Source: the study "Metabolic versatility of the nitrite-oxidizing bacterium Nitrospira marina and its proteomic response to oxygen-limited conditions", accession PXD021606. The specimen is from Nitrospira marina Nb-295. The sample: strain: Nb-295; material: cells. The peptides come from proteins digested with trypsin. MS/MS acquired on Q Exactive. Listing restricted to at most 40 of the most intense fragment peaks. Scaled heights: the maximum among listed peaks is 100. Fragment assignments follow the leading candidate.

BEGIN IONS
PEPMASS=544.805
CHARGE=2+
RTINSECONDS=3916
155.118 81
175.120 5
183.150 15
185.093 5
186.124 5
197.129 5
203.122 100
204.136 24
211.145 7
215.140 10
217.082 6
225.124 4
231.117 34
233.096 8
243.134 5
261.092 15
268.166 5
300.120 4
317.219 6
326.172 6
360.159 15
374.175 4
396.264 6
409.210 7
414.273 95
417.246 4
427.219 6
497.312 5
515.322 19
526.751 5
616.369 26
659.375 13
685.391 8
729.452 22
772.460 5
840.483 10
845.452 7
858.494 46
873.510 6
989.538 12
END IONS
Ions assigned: nothing assigned
Best match: no peptide assigned
Precursor neutral mass: 1087.595 Da